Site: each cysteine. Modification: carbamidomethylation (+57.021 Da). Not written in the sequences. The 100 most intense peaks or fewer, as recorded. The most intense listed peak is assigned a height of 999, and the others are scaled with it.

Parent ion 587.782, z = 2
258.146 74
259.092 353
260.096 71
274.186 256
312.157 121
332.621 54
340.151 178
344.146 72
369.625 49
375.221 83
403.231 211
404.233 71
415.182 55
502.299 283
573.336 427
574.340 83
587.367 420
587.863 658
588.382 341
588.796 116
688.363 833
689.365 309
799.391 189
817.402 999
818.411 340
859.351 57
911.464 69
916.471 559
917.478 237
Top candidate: EEVEDAVEVR
Chance of being right: 99%
Also possible: nothing close
Elemental formula: C48H79N13O21
Monoisotopic mass: 1173.5513 Da
Intensity explained: 73%
Bonds covered: 7 of 9
Protein match: Flagellar M-ring protein (fliF, P25798)
Taxon: Escherichia coli
Residues the ladder does not order: V9-R10
Matched peaks:
mz,ion
274.186,y2+
403.231,y3+
502.299,y4+
573.336,y5+
688.363,y6+
817.402,y7+
916.471,y8+
259.092,b2+
799.391,y7-H2O+
340.151,b3-H2O+
344.146,int VED
415.182,int VEDA
260.096,b2+ iso1
404.233,y3+ iso1
574.340,y5+ iso1
689.365,y6+ iso1
818.411,y7+ iso1
917.478,y8+ iso1

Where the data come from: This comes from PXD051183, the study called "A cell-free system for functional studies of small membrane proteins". The specimen is from Escherichia coli. Conditions of this sample: extract: anti-FLAG magnetic bead pull-down. The proteins were cleaved with trypsin. Data acquired on Orbitrap Exploris 480.